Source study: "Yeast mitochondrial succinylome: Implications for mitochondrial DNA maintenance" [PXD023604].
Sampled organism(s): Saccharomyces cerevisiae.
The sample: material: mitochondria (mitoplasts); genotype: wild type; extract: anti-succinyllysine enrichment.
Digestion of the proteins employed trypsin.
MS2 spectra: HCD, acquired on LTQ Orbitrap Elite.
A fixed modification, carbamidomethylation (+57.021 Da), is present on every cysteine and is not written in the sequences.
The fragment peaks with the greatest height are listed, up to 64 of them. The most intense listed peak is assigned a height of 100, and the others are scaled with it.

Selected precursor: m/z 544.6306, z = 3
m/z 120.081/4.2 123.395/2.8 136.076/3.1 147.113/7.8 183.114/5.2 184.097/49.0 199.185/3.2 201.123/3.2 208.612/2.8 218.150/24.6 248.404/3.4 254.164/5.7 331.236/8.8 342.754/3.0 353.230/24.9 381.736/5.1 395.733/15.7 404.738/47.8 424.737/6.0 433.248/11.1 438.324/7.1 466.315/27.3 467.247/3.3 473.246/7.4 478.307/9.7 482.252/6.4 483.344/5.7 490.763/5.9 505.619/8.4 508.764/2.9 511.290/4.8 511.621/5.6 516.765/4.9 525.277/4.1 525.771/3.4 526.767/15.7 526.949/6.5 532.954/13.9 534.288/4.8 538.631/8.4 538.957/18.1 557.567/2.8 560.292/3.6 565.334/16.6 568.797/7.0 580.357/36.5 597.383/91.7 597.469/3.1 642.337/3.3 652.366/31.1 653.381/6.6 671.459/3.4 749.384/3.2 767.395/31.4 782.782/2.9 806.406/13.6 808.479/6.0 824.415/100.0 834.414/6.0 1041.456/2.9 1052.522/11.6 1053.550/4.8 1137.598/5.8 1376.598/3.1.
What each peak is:
- y_1+, 147.113
- y_2+, 218.150
- y_3+, 331.236
- y_4+, 478.307
- y_5+, 565.334
- y_6+, 652.366
- y_7+, 767.395
- y_8+, 824.415
- y_9+, 1052.522
- y_9++, 526.767
- b_2+, 254.164
- b_3+, 353.230
- b_4+, 466.315
- b_5+, 580.357
- b_6+, 808.479
- b_6++, 404.738
- b_7++, 433.248
- b_8++, 490.763
- b_9++, 534.288
- y_2-NH3+, 201.123
- y_7-H2O+, 749.384
- y_8-H2O+, 806.406
- b_6-H2O++, 395.733
- b_7-NH3++, 424.737
- b_8-NH3++, 482.252
- b_9-H2O++, 525.277
- b_9-NH3++, 525.771
- b_10-H2O++, 568.797
- parent-H2O+++, 538.631
- parent-NH3+++, 538.957
- imm F, 120.081
Best match: RPVLNK[+100.0160]GDSSFIAK (confidence 0.99)
Modifications: succinylation on K6; Molecular formula: C72H118N20O23; Share of listed intensity explained: 64%; Cleavages seen: 12 of 13; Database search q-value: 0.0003; Source protein: Cytochrome c oxidase subunit 5A, mitochondrial (COX5A, P00424); Residues: 84-97; Species: Saccharomyces cerevisiae; Measured neutral mass: 1630.870 Da